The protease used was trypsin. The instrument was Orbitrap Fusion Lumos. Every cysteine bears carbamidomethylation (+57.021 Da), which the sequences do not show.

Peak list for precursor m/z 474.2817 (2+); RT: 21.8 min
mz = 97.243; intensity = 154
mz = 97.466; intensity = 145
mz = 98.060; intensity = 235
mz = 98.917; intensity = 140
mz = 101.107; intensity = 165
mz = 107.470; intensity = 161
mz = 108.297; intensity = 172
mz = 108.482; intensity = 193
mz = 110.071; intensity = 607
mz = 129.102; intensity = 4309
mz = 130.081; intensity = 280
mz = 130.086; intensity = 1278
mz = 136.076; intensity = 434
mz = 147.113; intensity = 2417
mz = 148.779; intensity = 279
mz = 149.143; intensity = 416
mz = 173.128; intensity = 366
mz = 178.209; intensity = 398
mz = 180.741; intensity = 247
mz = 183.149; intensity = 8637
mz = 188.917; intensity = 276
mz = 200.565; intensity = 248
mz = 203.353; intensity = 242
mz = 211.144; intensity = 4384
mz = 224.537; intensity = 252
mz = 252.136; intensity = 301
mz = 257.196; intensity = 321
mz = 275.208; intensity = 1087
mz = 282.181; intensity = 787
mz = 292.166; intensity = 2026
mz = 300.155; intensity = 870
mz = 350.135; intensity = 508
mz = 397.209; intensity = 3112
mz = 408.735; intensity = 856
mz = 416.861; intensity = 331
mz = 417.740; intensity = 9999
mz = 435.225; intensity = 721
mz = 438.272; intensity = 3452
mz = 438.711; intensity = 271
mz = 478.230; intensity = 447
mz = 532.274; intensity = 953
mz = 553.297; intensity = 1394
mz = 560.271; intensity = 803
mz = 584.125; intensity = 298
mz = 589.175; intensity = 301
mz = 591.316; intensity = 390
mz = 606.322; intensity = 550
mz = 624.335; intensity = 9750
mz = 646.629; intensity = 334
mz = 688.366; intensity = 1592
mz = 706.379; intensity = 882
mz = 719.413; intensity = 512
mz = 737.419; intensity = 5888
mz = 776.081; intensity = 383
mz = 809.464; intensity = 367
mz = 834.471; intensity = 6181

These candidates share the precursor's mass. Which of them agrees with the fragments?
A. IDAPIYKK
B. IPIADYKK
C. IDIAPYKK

The peptide is IPIADYKK (B).

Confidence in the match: 99%
Assigned peaks: 101.107 Imm-K, 129.102 y1-H2O, 130.086 y1-NH3, 136.076 Imm-Y, 147.113 y1, 183.149 a2, 211.144 b2, 257.196 y2-H2O, 275.208 y2, 282.181 int(PIA), 292.166 int(YK), 300.155 int(IAD), 350.135 int(ADY), 397.209 int(PIAD), 408.735 y7-H2O^2+, 417.740 y7^2+, 438.272 y3, 478.230 int(ADYK), 553.297 y4, 560.271 int(PIADY), 606.322 y5-H2O, 624.335 y5, 688.366 int(PIADYK), 719.413 y6-H2O, 737.419 y6, 834.471 y7